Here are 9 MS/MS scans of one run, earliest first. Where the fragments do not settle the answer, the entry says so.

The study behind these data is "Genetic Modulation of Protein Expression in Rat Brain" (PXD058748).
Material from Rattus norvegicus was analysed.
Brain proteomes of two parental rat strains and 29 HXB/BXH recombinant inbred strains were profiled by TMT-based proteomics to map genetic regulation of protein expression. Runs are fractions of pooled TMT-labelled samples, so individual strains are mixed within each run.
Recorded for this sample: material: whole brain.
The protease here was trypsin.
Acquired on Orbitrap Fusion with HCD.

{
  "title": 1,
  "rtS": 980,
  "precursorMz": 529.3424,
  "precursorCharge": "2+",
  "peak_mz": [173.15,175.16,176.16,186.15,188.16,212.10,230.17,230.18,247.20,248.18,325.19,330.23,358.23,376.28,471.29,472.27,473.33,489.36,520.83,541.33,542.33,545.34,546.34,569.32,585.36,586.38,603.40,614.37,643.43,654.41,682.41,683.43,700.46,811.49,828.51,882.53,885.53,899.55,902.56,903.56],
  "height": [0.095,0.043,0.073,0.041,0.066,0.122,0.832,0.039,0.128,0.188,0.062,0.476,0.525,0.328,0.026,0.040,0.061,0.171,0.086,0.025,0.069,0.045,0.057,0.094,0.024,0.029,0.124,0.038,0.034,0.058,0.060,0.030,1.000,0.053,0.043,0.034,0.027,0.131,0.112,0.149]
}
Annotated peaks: nothing assigned
Sequences that fit: not identified

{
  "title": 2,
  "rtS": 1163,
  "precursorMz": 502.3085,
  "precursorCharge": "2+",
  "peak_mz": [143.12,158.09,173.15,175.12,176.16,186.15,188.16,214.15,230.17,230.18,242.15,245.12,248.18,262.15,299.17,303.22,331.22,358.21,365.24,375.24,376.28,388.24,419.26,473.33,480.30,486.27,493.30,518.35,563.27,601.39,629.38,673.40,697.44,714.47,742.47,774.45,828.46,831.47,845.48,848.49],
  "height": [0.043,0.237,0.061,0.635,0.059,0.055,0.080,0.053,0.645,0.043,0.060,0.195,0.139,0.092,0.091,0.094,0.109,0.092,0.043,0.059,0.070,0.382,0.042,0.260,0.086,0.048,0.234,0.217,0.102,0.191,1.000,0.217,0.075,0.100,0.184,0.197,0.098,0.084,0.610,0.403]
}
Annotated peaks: 175.12 is y1 +R, 262.15 is y2 +S, 375.24 is y3 +L, 673.40 is y6 +GLQ, 331.22 is b1 +[TMT6plex]-T, 388.24 is b2 +G, 629.38 is b4 +LQ, 742.47 is b5 +L, 158.09 is y1-NH3, 245.12 is y2-NH3, 358.21 is y3-NH3, 486.27 is y4-NH3, 303.22 is a1, 473.33 is a3, 601.39 is a4, 714.47 is a5, 493.30 is precursor-H2O(2+), 214.15 is int LQ-CO, 242.15 is int LQ, 299.17 is int GLQ, 230.17 is tag ion
Sequences that fit:
* [TMT6plex]-TGLQLSR, 75%

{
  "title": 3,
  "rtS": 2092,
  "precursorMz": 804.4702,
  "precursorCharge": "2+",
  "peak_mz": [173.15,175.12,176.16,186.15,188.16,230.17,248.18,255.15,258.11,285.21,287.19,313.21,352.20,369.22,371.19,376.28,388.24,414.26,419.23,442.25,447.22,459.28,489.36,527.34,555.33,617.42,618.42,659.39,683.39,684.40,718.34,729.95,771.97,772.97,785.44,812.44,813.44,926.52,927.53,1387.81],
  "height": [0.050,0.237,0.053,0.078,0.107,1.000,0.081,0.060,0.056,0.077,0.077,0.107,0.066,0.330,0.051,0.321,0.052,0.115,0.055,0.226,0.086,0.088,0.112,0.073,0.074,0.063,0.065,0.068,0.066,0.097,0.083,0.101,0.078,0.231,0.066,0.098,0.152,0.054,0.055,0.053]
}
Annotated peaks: 175.12 is y1 +R, 369.22 is y3 +PP, 459.28 is b2 +[TMT6plex]-TQ, 659.39 is b4 +VT, 255.15 is y2-NH3, 352.20 is y3-NH3, 442.25 is b2-NH3, 230.17 is tag ion
Sequences that fit:
* [TMT6plex]-TQVTVLGVPDPPR, 90%
Intensity explained: 42%
Order taken from the database: T1-Q2, V3-T4, V5-D10

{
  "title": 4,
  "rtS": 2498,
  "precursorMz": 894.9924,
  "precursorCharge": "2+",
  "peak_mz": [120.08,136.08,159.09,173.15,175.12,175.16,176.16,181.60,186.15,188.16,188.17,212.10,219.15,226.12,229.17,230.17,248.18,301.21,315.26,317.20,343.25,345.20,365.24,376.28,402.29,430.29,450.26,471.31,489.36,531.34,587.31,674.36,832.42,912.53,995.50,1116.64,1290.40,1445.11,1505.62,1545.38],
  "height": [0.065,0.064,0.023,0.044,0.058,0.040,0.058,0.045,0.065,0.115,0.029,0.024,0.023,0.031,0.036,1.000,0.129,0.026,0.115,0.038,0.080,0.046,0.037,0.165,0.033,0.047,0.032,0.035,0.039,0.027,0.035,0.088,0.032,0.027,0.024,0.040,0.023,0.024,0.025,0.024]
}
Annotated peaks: 376.28 is y1 +K[TMT6plex], 489.36 is y2 +I, 343.25 is b1 +[TMT6plex]-L, 430.29 is b2 +S, 674.36 is b4 +ED, 832.42 is b6 +GT, 995.50 is b7 +Y, 315.26 is a1, 402.29 is a2, 531.34 is a3, 120.08 is immonium F, 136.08 is immonium Y, 230.17 is tag ion
Sequences that fit:
* [TMT6plex]-LSEDGTYTGFIK[TMT6plex], 90%
Intensity explained: 61%
Protein match: Ras association domain-containing protein 5 (Rassf5, O35141)
Order taken from the database: E3-D4, G5-T6, T8-F10

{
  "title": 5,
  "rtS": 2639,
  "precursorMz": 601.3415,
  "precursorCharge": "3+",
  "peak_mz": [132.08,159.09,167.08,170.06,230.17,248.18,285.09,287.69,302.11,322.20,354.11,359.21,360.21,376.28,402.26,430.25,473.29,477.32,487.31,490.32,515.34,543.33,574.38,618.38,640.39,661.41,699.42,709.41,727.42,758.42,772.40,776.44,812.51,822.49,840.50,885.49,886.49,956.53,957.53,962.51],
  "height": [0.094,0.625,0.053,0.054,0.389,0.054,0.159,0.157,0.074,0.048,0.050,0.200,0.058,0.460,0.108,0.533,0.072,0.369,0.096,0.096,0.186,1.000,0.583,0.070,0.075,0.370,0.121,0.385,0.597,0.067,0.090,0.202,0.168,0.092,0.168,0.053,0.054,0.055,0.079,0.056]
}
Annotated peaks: 376.28 is y1 +K[TMT6plex], 477.32 is y2 +T, 574.38 is y3 +P, 287.69 is y3(2+), 661.41 is y4 +S, 776.44 is y5 +D, 962.51 is y6 +W, 359.21 is b1 +[TMT6plex]-E, 430.25 is b2 +A, 543.33 is b3 +L, 640.39 is b4 +P, 727.42 is b5 +S, 840.50 is b6 +I, 322.20 is y4-H2O(2+), 758.42 is y5-H2O, 709.41 is b5-H2O, 822.49 is b6-H2O, 402.26 is a2, 515.34 is a3, 699.42 is a5, 812.51 is a6, 302.11 is int WD, 159.09 is immonium W, 230.17 is tag ion
Sequences that fit:
* [TMT6plex]-EALPSIWDSPTK[TMT6plex], 99%
Intensity explained: 86%
Protein match: Dolichyl-phosphate beta-glucosyltransferase (Alg5, A6JVD5)
Order taken from the database: none

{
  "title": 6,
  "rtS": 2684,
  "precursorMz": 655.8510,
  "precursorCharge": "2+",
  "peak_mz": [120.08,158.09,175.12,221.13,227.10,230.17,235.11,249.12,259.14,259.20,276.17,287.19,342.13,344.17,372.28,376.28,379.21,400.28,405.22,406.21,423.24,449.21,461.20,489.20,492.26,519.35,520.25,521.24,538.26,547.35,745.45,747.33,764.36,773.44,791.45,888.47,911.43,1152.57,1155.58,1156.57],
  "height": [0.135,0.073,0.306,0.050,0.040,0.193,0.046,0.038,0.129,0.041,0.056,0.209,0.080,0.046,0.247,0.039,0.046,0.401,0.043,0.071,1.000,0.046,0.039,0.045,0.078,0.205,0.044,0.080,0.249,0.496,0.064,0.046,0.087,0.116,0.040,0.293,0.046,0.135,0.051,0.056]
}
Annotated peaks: 175.12 is y1 +R, 276.17 is y2 +T, 423.24 is y3 +F, 538.26 is y4 +D, 773.44 is b5, 888.47 is b6 +D, 158.09 is y1-NH3, 259.14 is y2-NH3, 405.22 is y3-H2O, 406.21 is y3-NH3, 520.25 is y4-H2O, 521.24 is y4-NH3, 745.45 is a5, 221.13 is int FT-CO, 249.12 is int FT, 120.08 is immonium F, 230.17 is tag ion
Sequences that fit:
* [TMT6plex]-ADIMIDFTR, 65%

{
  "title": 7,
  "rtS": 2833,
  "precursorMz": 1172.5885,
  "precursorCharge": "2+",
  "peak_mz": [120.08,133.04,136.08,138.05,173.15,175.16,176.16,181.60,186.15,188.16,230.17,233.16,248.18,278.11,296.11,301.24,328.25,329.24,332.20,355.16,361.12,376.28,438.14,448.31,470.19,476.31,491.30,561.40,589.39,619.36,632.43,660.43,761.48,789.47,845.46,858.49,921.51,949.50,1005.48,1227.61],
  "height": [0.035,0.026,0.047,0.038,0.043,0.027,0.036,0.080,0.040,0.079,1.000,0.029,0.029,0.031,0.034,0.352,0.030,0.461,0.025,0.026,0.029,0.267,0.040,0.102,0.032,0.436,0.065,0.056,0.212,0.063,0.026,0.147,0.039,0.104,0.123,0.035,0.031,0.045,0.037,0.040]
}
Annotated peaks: 376.28 is y1 +K[TMT6plex], 491.30 is y2 +D, 619.36 is y3 +Q, 845.46 is y5 +PE, 1005.48 is y6 +C[Carbamidomethyl], 329.24 is b1 +[TMT6plex]-V, 476.31 is b2 +F, 589.39 is b3 +L, 660.43 is b4 +A, 789.47 is b5 +E, 949.50 is b6 +C[Carbamidomethyl], 301.24 is a1, 448.31 is a2, 561.40 is a3, 632.43 is a4, 761.48 is a5, 921.51 is a6, 278.11 is int YN, 332.20 is int FLA, 355.16 is int PEQ, 361.12 is int AEC[Carbamidomethyl], 438.14 is int C[Carbamidomethyl]YN, 470.19 is int PEQD, 120.08 is immonium F, 133.04 is immonium C(cam), 136.08 is immonium Y, 230.17 is tag ion
Sequences that fit:
* [TMT6plex]-VFLAEC[Carbamidomethyl]YNLC[Carbamidomethyl]PEQDK[TMT6plex], 99%
Intensity explained: 88%
Order taken from the database: Y7-L9, P11-E12

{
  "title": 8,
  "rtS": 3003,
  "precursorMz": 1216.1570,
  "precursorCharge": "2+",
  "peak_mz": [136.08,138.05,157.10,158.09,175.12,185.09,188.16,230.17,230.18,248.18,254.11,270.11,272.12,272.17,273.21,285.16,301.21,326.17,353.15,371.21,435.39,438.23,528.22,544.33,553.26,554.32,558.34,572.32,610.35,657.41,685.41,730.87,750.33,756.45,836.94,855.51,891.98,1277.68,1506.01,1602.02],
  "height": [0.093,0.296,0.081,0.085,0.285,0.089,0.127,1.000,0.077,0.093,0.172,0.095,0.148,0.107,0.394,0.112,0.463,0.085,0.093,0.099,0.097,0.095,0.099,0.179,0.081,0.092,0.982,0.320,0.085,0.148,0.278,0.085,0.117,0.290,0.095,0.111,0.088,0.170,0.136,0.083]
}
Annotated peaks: 175.12 is y1 +R, 558.34 is y5, 1277.68 is y12, 301.21 is b1 +[TMT6plex]-A, 572.32 is b4 +PSS, 685.41 is b5 +L, 756.45 is b6 +A, 855.51 is b7 +V, 158.09 is y1-NH3, 371.21 is y3-NH3, 554.32 is b4-H2O, 273.21 is a1, 544.33 is a4, 657.41 is a5, 157.10 is int PS-CO, 185.09 is int PS, 254.11 is int PSS-H2O, 270.11 is int PDG, 272.12 is int PSS, 285.16 is int LGN, 136.08 is immonium Y, 230.17 is tag ion
Sequences that fit:
* [TMT6plex]-APSSLAVSPDGTLYVADLGNVR, 90%
Intensity explained: 75%
Protein match: Teneurin transmembrane protein 1 (Tenm1, A0ABK0LR19)
Order taken from the database: P2-S4, S8-D10, G11-D17, L18-V21

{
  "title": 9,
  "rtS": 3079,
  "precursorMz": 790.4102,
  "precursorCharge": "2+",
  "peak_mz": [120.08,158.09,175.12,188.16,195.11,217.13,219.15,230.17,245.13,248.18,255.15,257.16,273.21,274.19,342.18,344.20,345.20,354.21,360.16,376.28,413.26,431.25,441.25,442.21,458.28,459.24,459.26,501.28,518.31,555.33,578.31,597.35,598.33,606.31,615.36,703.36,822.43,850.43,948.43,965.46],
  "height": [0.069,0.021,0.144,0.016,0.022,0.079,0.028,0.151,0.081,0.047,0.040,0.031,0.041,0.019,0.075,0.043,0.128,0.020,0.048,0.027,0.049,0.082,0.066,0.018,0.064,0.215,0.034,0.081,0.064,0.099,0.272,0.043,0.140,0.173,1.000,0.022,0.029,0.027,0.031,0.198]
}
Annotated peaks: 175.12 is y1 +R, 274.19 is y2 +V, 518.31 is y4 +PF, 615.36 is y5 +P, 345.20 is b1 +[TMT6plex]-D, 459.24 is b2 +N, 606.31 is b3 +F, 703.36 is b4 +P, 850.43 is b5 +F, 965.46 is b6 +D, 158.09 is y1-NH3, 257.16 is y2-NH3, 501.28 is y4-NH3, 598.33 is y5-NH3, 442.21 is b2-NH3, 948.43 is b6-NH3, 431.25 is a2, 578.31 is a3, 822.43 is a5, 195.11 is int PP, 217.13 is int FP-CO, 245.13 is int FP, 342.18 is int PPF, 344.20 is int PFV, 360.16 is int PFD, 441.25 is int PPFV, 120.08 is immonium F, 230.17 is tag ion
Sequences that fit:
* [TMT6plex]-DNFPFDPPFVR, 99%
Intensity explained: 87%
Order taken from the database: P8-F9